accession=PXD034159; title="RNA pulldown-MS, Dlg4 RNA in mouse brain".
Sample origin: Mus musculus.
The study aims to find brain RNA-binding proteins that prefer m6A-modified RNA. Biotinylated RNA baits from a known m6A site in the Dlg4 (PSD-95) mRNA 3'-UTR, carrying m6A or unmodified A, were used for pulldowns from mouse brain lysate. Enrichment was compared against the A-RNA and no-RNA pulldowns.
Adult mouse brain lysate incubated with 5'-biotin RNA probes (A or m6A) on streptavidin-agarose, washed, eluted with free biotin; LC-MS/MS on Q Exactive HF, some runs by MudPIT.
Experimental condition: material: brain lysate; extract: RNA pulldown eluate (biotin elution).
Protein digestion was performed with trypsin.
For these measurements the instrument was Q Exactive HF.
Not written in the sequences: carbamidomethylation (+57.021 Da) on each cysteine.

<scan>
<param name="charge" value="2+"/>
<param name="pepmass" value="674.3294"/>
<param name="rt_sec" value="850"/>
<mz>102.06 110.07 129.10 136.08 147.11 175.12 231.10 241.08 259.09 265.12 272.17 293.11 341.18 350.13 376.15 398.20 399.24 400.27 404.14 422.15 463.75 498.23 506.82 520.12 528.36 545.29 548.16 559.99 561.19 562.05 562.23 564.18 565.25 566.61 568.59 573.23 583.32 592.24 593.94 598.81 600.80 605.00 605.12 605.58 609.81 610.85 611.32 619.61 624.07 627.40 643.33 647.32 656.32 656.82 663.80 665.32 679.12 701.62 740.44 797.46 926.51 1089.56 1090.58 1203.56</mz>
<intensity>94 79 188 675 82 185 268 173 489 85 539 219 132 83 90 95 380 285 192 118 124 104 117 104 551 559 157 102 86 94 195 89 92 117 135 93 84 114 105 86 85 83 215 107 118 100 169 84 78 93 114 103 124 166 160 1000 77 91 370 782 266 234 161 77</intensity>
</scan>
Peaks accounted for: 175.12 y1 +R | 272.17 y2 +P | 400.27 y3 +K | 528.36 y4 +K | 740.44 y6 +PN[+0.9840] | 797.46 y7 +G | 399.24 y7^2+ | 926.51 y8 +E | 463.75 y8^2+ | 1089.56 y9 +Y | 545.29 y9^2+ | 609.81 y10^2+ +E | 259.09 b2 +EE | 422.15 b3 +Y | 600.80 y10-H2O^2+ | 241.08 b2-H2O | 404.14 b3-H2O | 102.06 a1 | 231.10 a2 | 665.32 p-H2O^2+ | 265.12 internal-EY-CO | 293.11 internal-EY | 341.18 internal-PN[+0.9840]K | 350.13 internal-YEG | 398.20 internal-GPN[+0.9840]K | 136.08 imm. Y
Proposed peptide: EEYEGPN[+0.9840]KKPR, 0.98
Elemental formula: C58H90N16O21
Error: -1.8 ppm
Matched intensity: 65%
Backbone bonds with an ion: 9 of 10
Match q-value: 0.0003
Neutral mass: 1346.644 Da
Stretches of unproven order: P6-N7